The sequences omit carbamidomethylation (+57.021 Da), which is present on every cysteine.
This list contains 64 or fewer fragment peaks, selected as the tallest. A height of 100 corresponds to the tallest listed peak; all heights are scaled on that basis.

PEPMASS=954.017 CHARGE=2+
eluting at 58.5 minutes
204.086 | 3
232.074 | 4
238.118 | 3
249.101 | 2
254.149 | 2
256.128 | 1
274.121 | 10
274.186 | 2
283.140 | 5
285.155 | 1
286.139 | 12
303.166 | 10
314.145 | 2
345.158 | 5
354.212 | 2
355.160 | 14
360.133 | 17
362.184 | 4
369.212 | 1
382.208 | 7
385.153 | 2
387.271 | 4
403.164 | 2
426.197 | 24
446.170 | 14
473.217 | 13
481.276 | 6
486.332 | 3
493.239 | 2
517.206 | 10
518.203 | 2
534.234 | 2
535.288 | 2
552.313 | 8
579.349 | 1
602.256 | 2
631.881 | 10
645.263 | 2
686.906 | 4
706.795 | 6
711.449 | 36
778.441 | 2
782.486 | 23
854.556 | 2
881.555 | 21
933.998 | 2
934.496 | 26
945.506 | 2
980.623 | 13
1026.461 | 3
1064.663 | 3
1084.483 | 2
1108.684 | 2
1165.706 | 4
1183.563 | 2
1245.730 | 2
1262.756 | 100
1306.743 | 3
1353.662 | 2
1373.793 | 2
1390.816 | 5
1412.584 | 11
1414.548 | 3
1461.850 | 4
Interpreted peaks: [(274.186, "y2+"), (387.271, "y3+"), (711.449, "y7+"), (782.486, "y8+"), (881.555, "y9+"), (980.623, "y10+"), (1108.684, "y11+"), (1165.706, "y12+"), (1262.756, "y13+"), (631.881, "y13++"), (1390.816, "y14+"), (1461.850, "y15+"), (286.139, "b2+"), (446.170, "b3+"), (517.206, "b4+"), (645.263, "b5+"), (1026.461, "b9+"), (1245.730, "y13-NH3+"), (1373.793, "y14-NH3+"), (232.074, "internal CA"), (274.121, "internal LC"), (283.140, "internal QPG"), (285.155, "internal GQV"), (345.158, "internal LCA"), (360.133, "internal CAQ"), (382.208, "internal PGQV"), (473.217, "internal LCAQ"), (481.276, "internal PGQVV"), (552.313, "internal PGQVVA")]
Proposed peptide: (carb)-ELCAQPGQVVAPGAVLVR
Certainty: 90%
Other contenders: n/a
Modified residues: carbamylation on the N-terminus; Formula: C82H139N25O25S; Explained intensity: 69%; Source protein: RNA polymerase II subunit A C-terminal domain phosphatase (CTDP1, Q9Y5B0); Taxon: Homo sapiens; Measured neutral mass: 1906.019 Da; Residues the ladder does not order: E1-L2, P12-V15, V17-R18

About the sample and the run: The sample was obtained from Homo sapiens. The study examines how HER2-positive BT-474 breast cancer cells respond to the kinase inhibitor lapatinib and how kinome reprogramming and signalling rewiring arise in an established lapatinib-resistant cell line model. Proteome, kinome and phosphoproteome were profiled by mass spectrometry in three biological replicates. The sample: strain: BT-474; material: cultured breast cancer cells; extract: full proteome, hydrophilic strong anion exchange fractionation; fraction: 4. Enzyme used for proteolysis: trypsin. The data were collected using HCD fragmentation.